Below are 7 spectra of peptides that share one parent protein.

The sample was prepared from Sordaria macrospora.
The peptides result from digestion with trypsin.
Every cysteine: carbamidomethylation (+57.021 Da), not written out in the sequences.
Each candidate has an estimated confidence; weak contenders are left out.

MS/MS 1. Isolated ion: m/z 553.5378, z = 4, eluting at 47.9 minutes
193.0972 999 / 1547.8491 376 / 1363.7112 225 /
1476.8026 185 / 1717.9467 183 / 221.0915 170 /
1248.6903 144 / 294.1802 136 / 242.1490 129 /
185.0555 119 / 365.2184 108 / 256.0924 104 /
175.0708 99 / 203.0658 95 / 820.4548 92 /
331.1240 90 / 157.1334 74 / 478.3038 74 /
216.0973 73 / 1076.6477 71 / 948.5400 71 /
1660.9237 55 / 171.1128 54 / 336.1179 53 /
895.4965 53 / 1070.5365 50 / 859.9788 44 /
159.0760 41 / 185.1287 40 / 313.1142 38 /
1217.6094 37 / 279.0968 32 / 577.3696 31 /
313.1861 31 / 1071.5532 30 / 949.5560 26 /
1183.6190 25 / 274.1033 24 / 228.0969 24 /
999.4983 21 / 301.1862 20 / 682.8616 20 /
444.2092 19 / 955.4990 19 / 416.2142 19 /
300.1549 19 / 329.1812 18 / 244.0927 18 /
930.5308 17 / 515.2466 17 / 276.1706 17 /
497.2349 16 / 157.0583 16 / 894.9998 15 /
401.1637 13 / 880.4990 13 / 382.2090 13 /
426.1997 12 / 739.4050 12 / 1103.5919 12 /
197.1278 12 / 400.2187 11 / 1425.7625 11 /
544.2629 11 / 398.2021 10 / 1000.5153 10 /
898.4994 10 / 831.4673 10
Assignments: 294.1802 -> y2 +FK | 365.2184 -> y3 +A | 478.3038 -> y4 +L | 577.3696 -> y5 +V | 820.4548 -> y7 +NE | 948.5400 -> y8 +K | 1076.6477 -> y9 +K | 1248.6903 -> y11 +GD | 1363.7112 -> y12 +D | 1476.8026 -> y13 +I | 1547.8491 -> y14 +A | 1660.9237 -> y15 +L | 1717.9467 -> y16 +G | 894.9998 -> y17²⁺ +A | 221.0915 -> b2 +GY | 336.1179 -> b3 +D | 276.1706 -> y2-H2O | 930.5308 -> y8-H2O | 193.0972 -> a2 | 157.1334 -> internal LA-CO | 159.0760 -> internal SA | 171.1128 -> internal GL | 175.0708 -> internal DS-CO | 185.0555 -> internal DS-H2O | 185.1287 -> internal LA | 203.0658 -> internal DS | 216.0973 -> internal SAG | 242.1490 -> internal AGL | 244.0927 -> internal NE | 256.0924 -> internal DSA-H2O | 274.1033 -> internal DSA | 279.0968 -> internal YD | 300.1549 -> internal AID | 313.1861 -> internal AGLA | 329.1812 -> internal SAGL | 331.1240 -> internal DSAG | 401.1637 -> internal IDGD
Proposed sequence: GYDSAGLAIDGDKKNEVLAFK
Match confidence: 99%

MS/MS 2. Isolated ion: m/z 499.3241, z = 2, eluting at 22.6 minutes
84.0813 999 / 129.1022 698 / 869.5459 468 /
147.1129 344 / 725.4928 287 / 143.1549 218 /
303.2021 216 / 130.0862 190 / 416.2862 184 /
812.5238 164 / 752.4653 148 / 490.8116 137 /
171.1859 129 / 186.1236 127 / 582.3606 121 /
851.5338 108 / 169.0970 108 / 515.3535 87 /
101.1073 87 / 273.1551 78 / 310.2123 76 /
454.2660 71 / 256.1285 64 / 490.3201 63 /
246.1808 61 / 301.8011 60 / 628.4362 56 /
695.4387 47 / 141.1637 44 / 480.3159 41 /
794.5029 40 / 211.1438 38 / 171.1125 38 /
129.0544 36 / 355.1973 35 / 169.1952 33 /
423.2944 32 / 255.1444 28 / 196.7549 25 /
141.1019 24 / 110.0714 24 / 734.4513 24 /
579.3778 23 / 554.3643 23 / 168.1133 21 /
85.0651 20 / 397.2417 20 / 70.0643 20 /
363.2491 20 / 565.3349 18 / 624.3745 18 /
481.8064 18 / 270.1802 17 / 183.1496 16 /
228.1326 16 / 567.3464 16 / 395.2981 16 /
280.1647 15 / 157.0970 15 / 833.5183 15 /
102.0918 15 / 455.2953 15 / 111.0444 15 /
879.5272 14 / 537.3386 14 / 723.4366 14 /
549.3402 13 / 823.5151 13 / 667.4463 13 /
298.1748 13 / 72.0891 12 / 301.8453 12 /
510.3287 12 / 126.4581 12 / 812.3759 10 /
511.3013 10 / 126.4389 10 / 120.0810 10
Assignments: 147.1129 -> y1 +K | 246.1808 -> y2 +V | 303.2021 -> y3 +G | 416.2862 -> y4 +I | 515.3535 -> y5 +V | 628.4362 -> y6 +L | 725.4928 -> y7 +P | 363.2491 -> y7²⁺ | 812.5238 -> y8 +S | 869.5459 -> y9 +G | 186.1236 -> b2 +KG | 273.1551 -> b3 +S | 582.3606 -> b6 +PLV | 695.4387 -> b7 +I | 752.4653 -> b8 +G | 851.5338 -> b9 +V | 129.1022 -> y1-H2O | 130.0862 -> y1-NH3 | 168.1133 -> b2-H2O | 169.0970 -> b2-NH3 | 255.1444 -> b3-H2O | 256.1285 -> b3-NH3 | 565.3349 -> b6-NH3 | 734.4513 -> b8-H2O | 833.5183 -> b9-H2O | 101.1073 -> a1 | 554.3643 -> a6 | 667.4463 -> a7 | 490.3201 -> precursor-H2O²⁺ | 490.8116 -> precursor-NH3²⁺ | 157.0970 -> internal GV | 171.1125 -> internal IG | 183.1496 -> internal PL-CO | 211.1438 -> internal PL | 270.1802 -> internal VIG | 280.1647 -> internal SPL-H2O | 298.1748 -> internal SPL | 310.2123 -> internal PLV | 355.1973 -> internal GSPL | 397.2417 -> internal SPLV | 423.2944 -> internal PLVI | 480.3159 -> internal PLVIG | 70.0643 -> imm(P) | 84.0813 -> imm(K-NH3)
Proposed sequence: KGSPLVIGVK
Match confidence: 99%

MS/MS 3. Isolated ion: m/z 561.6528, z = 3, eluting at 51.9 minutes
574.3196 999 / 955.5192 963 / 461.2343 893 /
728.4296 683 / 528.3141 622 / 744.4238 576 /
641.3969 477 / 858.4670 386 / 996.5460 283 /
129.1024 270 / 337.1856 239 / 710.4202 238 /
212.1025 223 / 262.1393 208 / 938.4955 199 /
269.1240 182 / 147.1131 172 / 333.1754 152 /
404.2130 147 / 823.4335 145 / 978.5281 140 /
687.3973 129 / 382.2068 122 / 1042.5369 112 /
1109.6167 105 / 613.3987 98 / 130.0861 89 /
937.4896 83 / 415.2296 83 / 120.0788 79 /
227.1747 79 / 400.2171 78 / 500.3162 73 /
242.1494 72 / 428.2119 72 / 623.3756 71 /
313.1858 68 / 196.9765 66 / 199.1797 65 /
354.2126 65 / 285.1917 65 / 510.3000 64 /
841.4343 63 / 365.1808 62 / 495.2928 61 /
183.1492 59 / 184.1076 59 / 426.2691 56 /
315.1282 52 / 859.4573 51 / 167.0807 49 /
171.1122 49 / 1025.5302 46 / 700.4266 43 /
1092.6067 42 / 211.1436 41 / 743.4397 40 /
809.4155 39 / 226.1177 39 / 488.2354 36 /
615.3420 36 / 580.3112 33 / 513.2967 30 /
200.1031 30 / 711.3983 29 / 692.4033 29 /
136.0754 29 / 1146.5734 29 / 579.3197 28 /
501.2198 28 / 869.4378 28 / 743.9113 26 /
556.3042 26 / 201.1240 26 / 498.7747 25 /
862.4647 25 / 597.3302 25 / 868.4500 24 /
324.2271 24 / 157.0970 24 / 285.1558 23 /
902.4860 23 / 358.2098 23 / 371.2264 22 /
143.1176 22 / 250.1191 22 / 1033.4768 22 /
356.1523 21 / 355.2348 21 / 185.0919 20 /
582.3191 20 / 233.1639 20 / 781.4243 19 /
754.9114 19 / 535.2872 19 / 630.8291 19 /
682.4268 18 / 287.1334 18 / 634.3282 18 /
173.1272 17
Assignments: 147.1131 -> y1 +K | 262.1393 -> y2 +D | 333.1754 -> y3 +A | 404.2130 -> y4 +A | 461.2343 -> y5 +G | 574.3196 -> y6 +L | 687.3973 -> y7 +L | 744.4238 -> y8 +G | 858.4670 -> y9 +N | 955.5192 -> y10 +P | 358.2098 -> b4 | 415.2296 -> b5 +G | 528.3141 -> b6 +L | 641.3969 -> b7 +L | 728.4296 -> b8 +S | 996.5460 -> b11 +PNG | 498.7747 -> b11²⁺ | 129.1024 -> y1-H2O | 130.0861 -> y1-NH3 | 556.3042 -> y6-H2O | 841.4343 -> y9-NH3 | 938.4955 -> y10-NH3 | 1025.5302 -> y11-NH3 | 510.3000 -> b6-H2O | 710.4202 -> b8-H2O | 978.5281 -> b11-H2O | 1092.6067 -> b12-NH3 | 500.3162 -> a6 | 613.3987 -> a7 | 143.1176 -> internal GL-CO | 157.0970 -> internal SP-CO | 167.0807 -> internal SP-H2O | 171.1122 -> internal GL | 173.1272 -> internal LS-CO | 184.1076 -> internal PN-CO | 185.0919 -> internal SP | 199.1797 -> internal LL-CO | 200.1031 -> internal AAG | 201.1240 -> internal LS | 212.1025 -> internal PN | 227.1747 -> internal LL | 242.1494 -> internal AGL | 269.1240 -> internal PNG | 285.1558 -> internal NGL | 287.1334 -> internal SAAG | 313.1858 -> internal AAGL | 315.1282 -> internal GAAD | 355.2348 -> internal AGLL | 371.2264 -> internal GLLS | 382.2068 -> internal PNGL | 495.2928 -> internal PNGLL
Proposed sequence: KSAAGLLSPNGLLGAADK
Match confidence: 99%

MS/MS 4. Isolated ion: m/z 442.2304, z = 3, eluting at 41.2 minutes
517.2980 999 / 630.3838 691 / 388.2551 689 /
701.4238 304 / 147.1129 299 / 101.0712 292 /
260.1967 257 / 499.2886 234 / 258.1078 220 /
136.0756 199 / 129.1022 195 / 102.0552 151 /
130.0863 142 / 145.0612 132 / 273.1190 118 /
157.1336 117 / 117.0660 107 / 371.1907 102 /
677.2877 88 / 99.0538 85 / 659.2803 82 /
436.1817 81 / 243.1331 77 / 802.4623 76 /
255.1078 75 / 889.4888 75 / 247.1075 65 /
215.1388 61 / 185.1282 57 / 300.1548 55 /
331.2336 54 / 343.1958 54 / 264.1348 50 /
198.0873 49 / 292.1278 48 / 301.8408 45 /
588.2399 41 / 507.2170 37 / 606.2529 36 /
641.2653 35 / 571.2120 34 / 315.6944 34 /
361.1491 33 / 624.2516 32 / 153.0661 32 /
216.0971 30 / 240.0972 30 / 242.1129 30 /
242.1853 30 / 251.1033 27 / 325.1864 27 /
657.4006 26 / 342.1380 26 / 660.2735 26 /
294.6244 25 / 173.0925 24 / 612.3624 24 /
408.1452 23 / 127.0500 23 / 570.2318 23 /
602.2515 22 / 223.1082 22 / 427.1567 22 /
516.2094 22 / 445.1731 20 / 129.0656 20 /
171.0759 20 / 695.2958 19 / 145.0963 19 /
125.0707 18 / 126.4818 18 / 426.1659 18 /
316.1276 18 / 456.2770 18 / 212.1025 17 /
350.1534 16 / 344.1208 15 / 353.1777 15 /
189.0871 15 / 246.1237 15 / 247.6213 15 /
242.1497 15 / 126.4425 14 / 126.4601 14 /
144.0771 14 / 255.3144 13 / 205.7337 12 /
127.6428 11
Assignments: 147.1129 -> y1 +K | 260.1967 -> y2 +L | 331.2336 -> y3 +A | 388.2551 -> y4 +G | 517.2980 -> y5 +E | 630.3838 -> y6 +L | 315.6944 -> y6²⁺ | 701.4238 -> y7 +A | 802.4623 -> y8 +T | 889.4888 -> y9 +S | 145.0612 -> b2 +GS | 273.1190 -> b3 +Q | 436.1817 -> b4 +Y | 695.2958 -> b7 +STA | 129.1022 -> y1-H2O | 130.0863 -> y1-NH3 | 242.1853 -> y2-H2O | 499.2886 -> y5-H2O | 612.3624 -> y6-H2O | 127.0500 -> b2-H2O | 255.1078 -> b3-H2O | 606.2529 -> b6-H2O | 677.2877 -> b7-H2O | 117.0660 -> a2 | 129.0656 -> internal GA | 145.0963 -> internal TA-CO | 157.1336 -> internal AL-CO | 171.0759 -> internal ST-H2O | 173.0925 -> internal TA | 185.1282 -> internal AL | 189.0871 -> internal ST | 198.0873 -> internal SQ-H2O | 215.1388 -> internal LE-CO | 216.0971 -> internal SQ | 223.1082 -> internal YS-CO | 240.0972 -> internal EGA-H2O | 242.1497 -> internal GAL | 243.1331 -> internal LE | 251.1033 -> internal YS | 258.1078 -> internal EGA | 264.1348 -> internal QY-CO | 292.1278 -> internal QY | 300.1548 -> internal LEG | 371.1907 -> internal ALEG | 101.0712 -> imm(Q) | 102.0552 -> imm(E) | 136.0756 -> imm(Y)
Proposed sequence: GSQYSTALEGALK
Match confidence: 99%

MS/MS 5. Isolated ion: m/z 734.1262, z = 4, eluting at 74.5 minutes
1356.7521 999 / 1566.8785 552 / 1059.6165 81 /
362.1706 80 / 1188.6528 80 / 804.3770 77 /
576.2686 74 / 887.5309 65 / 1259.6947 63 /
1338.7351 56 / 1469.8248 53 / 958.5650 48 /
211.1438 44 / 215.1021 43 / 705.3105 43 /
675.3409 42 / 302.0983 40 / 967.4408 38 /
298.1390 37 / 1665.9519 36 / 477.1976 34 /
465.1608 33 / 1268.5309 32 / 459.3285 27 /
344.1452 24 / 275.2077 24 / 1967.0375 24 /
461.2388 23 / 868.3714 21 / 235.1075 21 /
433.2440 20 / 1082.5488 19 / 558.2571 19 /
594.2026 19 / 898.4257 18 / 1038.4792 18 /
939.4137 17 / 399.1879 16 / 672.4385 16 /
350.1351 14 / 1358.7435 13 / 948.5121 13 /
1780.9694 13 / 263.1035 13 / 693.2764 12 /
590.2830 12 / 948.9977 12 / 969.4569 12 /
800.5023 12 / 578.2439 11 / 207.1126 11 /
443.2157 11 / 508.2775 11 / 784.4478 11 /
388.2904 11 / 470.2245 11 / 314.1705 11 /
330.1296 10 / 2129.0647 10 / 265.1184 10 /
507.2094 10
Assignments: 275.2077 -> y2 +KK | 388.2904 -> y3 +L | 459.3285 -> y4 +A | 672.4385 -> y6 +NV | 800.5023 -> y7 +Q | 887.5309 -> y8 +S | 958.5650 -> y9 +A | 1059.6165 -> y10 +T | 1188.6528 -> y11 +E | 1259.6947 -> y12 +A | 1356.7521 -> y13 +P | 1469.8248 -> y14 +L | 1566.8785 -> y15 +P | 1665.9519 -> y16 +V | 1780.9694 -> y17 +D | 948.5121 -> y18²⁺ +D | 1967.0375 -> y19 +A | 215.1021 -> b2 +VD | 362.1706 -> b3 +F | 461.2388 -> b4 +V | 576.2686 -> b5 +D | 675.3409 -> b6 +V | 804.3770 -> b7 +E | 967.4408 -> b8 +Y | 1038.4792 -> b9 +A | 1268.5309 -> b11 +DD | 1338.7351 -> y13-H2O | 558.2571 -> b5-H2O | 433.2440 -> a4 | 207.1126 -> internal YA-CO | 211.1438 -> internal PL | 235.1075 -> internal YA | 263.1035 -> internal DF | 298.1390 -> internal PAE | 302.0983 -> internal ADD | 314.1705 -> internal VDV | 330.1296 -> internal DDV | 344.1452 -> internal DVE | 350.1351 -> internal YAD | 399.1879 -> internal PAET | 443.2157 -> internal VDVE | 465.1608 -> internal YADD | 470.2245 -> internal PAETA | 477.1976 -> internal DFVD | 507.2094 -> internal DVEY | 508.2775 -> internal PLPAE
Proposed sequence: VDFVDVEYADDVPLPAETASQNVALKK
Match confidence: 99%

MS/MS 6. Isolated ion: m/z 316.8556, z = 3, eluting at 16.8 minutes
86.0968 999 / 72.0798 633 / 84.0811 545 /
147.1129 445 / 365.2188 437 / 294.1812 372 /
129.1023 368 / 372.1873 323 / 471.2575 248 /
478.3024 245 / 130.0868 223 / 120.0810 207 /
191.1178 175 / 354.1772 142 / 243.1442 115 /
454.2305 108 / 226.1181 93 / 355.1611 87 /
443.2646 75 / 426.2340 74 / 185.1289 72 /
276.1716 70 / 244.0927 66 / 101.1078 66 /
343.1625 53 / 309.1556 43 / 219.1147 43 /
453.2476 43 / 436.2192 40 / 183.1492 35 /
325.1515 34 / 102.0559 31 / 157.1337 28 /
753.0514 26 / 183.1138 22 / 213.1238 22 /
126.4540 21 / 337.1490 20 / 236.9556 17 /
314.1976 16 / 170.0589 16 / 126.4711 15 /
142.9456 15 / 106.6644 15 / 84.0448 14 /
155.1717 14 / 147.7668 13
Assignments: 147.1129 -> y1 +K | 294.1812 -> y2 +F | 365.2188 -> y3 +A | 183.1138 -> y3²⁺ | 478.3024 -> y4 +L | 243.1442 -> b2 +KN | 372.1873 -> b3 +E | 471.2575 -> b4 +V | 129.1023 -> y1-H2O | 130.0868 -> y1-NH3 | 276.1716 -> y2-H2O | 226.1181 -> b2-NH3 | 354.1772 -> b3-H2O | 355.1611 -> b3-NH3 | 453.2476 -> b4-H2O | 454.2305 -> b4-NH3 | 101.1078 -> a1 | 443.2646 -> a4 | 157.1337 -> internal LA-CO | 185.1289 -> internal LA | 191.1178 -> internal AF-CO | 219.1147 -> internal AF | 244.0927 -> internal NE | 325.1515 -> internal NEV-H2O | 343.1625 -> internal NEV | 72.0798 -> imm(V) | 84.0448 -> imm(E-H2O) | 84.0811 -> imm(K-NH3) | 86.0968 -> imm(L/I) | 102.0559 -> imm(E) | 120.0810 -> imm(F)
Proposed sequence: KNEVLAFK
Match confidence: 99%

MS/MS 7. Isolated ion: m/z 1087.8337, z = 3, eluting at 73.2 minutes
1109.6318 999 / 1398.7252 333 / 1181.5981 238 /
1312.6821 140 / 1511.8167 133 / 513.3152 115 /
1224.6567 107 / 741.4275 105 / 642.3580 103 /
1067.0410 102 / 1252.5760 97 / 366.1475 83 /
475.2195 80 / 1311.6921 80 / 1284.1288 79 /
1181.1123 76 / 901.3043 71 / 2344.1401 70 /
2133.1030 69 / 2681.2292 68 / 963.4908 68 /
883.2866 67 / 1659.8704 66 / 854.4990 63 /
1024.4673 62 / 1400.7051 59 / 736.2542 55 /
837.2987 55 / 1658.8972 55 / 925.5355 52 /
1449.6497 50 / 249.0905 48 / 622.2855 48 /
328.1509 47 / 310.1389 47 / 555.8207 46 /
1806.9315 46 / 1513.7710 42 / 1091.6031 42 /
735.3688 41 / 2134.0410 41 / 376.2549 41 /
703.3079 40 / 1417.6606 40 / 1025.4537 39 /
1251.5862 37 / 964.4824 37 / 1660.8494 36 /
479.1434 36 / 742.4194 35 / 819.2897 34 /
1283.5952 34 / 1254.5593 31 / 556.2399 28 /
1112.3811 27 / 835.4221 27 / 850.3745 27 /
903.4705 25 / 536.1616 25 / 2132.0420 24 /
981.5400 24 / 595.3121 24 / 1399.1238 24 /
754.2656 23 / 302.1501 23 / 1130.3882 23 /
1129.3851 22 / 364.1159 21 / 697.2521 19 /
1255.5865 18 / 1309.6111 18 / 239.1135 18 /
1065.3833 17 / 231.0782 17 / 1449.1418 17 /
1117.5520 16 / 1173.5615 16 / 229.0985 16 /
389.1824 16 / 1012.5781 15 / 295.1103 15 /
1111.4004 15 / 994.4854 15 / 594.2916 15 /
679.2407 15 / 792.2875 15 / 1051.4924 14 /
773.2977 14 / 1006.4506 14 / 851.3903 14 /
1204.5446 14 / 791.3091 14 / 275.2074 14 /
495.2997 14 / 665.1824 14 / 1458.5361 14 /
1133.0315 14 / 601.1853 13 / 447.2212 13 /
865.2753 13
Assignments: 275.2074 -> y2 +KK | 376.2549 -> y3 +T | 513.3152 -> y4 +H | 642.3580 -> y5 +E | 741.4275 -> y6 +V | 854.4990 -> y7 +I | 925.5355 -> y8 +A | 1012.5781 -> y9 +S | 1109.6318 -> y10 +P | 1224.6567 -> y11 +D | 1311.6921 -> y12 +S | 1398.7252 -> y13 +S | 1511.8167 -> y14 +L | 1658.8972 -> y15 +F | 903.4705 -> y16²⁺ +F | 2133.1030 -> y19 +PTE | 1067.0410 -> y19²⁺ | 1181.1123 -> y21²⁺ +PM | 366.1475 -> b3 +AFM(+15.99) | 697.2521 -> b6 +TDD | 754.2656 -> b7 +G | 901.3043 -> b8 +M(+15.99) | 1129.3851 -> b10 +PM | 495.2997 -> y4-H2O | 1091.6031 -> y10-H2O | 2344.1401 -> y21-NH3 | 302.1501 -> b3-CH4SO | 679.2407 -> b6-H2O | 736.2542 -> b7-H2O | 883.2866 -> b8-H2O | 1111.4004 -> b10-H2O | 229.0985 -> internal PM | 231.0782 -> internal M(+15.99)T-H2O | 239.1135 -> internal HT | 249.0905 -> internal M(+15.99)T | 295.1103 -> internal FM(+15.99) | 310.1389 -> internal PTE-H2O | 328.1509 -> internal PTE | 364.1159 -> internal M(+15.99)TD | 475.2195 -> internal PTEF | 479.1434 -> internal M(+15.99)TDD | 556.2399 -> internal PMPTE | 622.2855 -> internal PTEFF | 703.3079 -> internal PMPTEF | 735.3688 -> internal PTEFFL | 1130.3882 -> b10 M+1
Proposed sequence: AFM(+15.99)TDDGM(+15.99)PMPTEFFLSSDPSAIVEHTKK
Match confidence: 99%

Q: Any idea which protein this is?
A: glutamine--fructose-6-phosphate transaminase (isomerizing) (SMACR_00314, A0A8S9A5X9).

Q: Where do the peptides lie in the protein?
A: GYDSAGLAIDGDKKNEVLAFK (34-54), KNEVLAFK (47-54), KGSPLVIGVK (193-202), VDFVDVEYADDVPLPAETASQNVALKK (209-235), KSAAGLLSPNGLLGAADK (235-252), AFMTDDGMPMPTEFFLSSDPSAIVEHTKK (262-290), GSQYSTALEGALK (565-577).

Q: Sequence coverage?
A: 17% coverage, from 117 of 700 residues.